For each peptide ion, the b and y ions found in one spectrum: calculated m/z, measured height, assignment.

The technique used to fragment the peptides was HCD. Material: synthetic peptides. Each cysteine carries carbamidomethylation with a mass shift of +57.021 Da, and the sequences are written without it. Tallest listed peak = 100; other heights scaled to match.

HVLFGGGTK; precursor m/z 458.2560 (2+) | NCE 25
147.113, 6 (y1); 237.135, 56 (b2);
248.160, 3 (y2); 350.219, 5 (b3);
362.203, 3 (y4); 419.225, 7 (y5);
497.287, 2 (b4); 566.293, 14 (y6);
668.352, 4 (b7); 679.377, 100 (y7);
769.399, 5 (b8); 778.446, 35 (y8)

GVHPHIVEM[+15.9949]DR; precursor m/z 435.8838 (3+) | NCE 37
157.097, 11 (b2); 175.119, 95 (y1);
264.638, 14 (b5^2); 290.146, 21 (y2);
294.156, 88 (b3); 321.180, 5 (b6^2);
370.714, 2 (b7^2); 391.209, 9 (b4);
437.181, 18 (y3); 458.221, 19 (y7^2);
506.748, 7 (y8^2); 528.268, 100 (b5);
566.224, 46 (y4); 641.352, 12 (b6);
665.292, 56 (y5); 778.376, 28 (y6);
915.435, 5 (y7)

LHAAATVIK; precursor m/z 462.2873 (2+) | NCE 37
147.113, 51 (y1); 251.150, 100 (b2);
260.197, 35 (y2); 322.187, 26 (b3);
359.265, 8 (y3); 393.224, 9 (b4);
405.745, 31 (y8^2); 460.313, 6 (y4);
464.262, 9 (b5); 531.350, 4 (y5);
565.309, 11 (b6); 602.387, 11 (y6);
664.378, 6 (b7); 673.424, 24 (y7)

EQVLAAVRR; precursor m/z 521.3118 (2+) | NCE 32
175.119, 88 (y1); 251.166, 4 (y4^2);
258.108, 100 (b2); 286.685, 6 (y5^2);
331.220, 6 (y2); 343.227, 16 (y6^2);
357.177, 35 (b3); 392.761, 28 (y7^2);
430.288, 6 (y3); 456.791, 77 (y8^2);
470.261, 5 (b4); 501.326, 23 (y4);
541.298, 3 (b5); 572.363, 50 (y5);
612.335, 3 (b6); 685.447, 49 (y6);
784.515, 33 (y7); 867.505, 35 (b8)

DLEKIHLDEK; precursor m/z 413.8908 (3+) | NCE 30
147.113, 54 (y1); 229.118, 52 (b2);
252.637, 4 (y4^2); 276.155, 100 (y2);
321.166, 14 (y5^2); 358.161, 10 (b3);
368.703, 19 (b6^2); 377.708, 14 (y6^2);
391.182, 41 (y3); 425.245, 15 (b7^2);
441.756, 42 (y7^2); 482.759, 48 (b8^2);
486.256, 9 (b4); 504.266, 54 (y4);
506.277, 89 (y8^2); 547.280, 9 (b9^2);
562.819, 14 (y9^2); 599.340, 10 (b5);
641.325, 62 (y5); 736.399, 56 (b6);
754.409, 47 (y6); 849.483, 4 (b7);
882.504, 6 (y7)

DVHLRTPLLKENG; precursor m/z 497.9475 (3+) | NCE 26
190.082, 10 (y2); 215.103, 17 (b2);
311.177, 12 (b5^2); 352.162, 37 (b3);
361.701, 24 (b6^2); 385.724, 12 (y7^2);
410.227, 5 (b7^2); 436.248, 2 (y8^2);
447.220, 7 (y4); 465.246, 7 (b4);
466.769, 22 (b8^2); 514.298, 27 (y9^2);
523.311, 24 (b9^2); 560.304, 15 (y5);
570.840, 90 (y10^2); 587.359, 2 (b10^2);
621.347, 2 (b5); 639.370, 100 (y11^2);
651.880, 17 (b11^2); 673.388, 5 (y6);
722.394, 7 (b6); 770.441, 12 (y7);
1045.615, 5 (b9)

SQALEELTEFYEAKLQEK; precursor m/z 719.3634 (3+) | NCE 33
147.113, 7 (y1); 216.098, 100 (b2);
276.155, 9 (y2); 287.135, 57 (b3);
400.219, 4 (b4); 404.214, 8 (y3);
504.772, 4 (y8^2); 517.298, 17 (y4);
578.306, 11 (y9^2); 642.827, 4 (y10^2);
645.393, 12 (y5); 693.351, 13 (y11^2);
716.430, 19 (y6); 749.893, 11 (y12^2);
814.414, 12 (y13^2); 845.473, 18 (y7);
878.936, 13 (y14^2); 935.478, 8 (y15^2);
970.996, 11 (y16^2); 1008.536, 25 (y8);
1155.604, 24 (y9); 1284.647, 13 (y10);
1385.695, 16 (y11); 1498.779, 4 (y12);
1627.821, 2 (y13)

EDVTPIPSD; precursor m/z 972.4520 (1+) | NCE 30
221.077, 4 (y2); 245.077, 7 (b2);
318.130, 100 (y3); 344.145, 10 (b3);
431.214, 2 (y4); 445.193, 16 (b4);
528.266, 11 (y5); 542.246, 17 (b5);
629.314, 3 (y6); 655.330, 7 (b6)

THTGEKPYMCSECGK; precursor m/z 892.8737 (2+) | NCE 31
147.113, 5 (y1); 204.134, 10 (y2);
239.114, 100 (b2); 340.162, 29 (b3);
364.165, 35 (y3); 397.183, 6 (b4);
493.208, 8 (y4); 526.226, 27 (b5);
580.240, 9 (y5); 654.321, 30 (b6);
740.270, 13 (y6); 773.820, 35 (y13^2);
791.310, 8 (b13^2); 842.350, 16 (y14^2);
1131.427, 65 (y9); 1259.522, 16 (y10);
1445.586, 18 (y12); 1546.633, 23 (y13)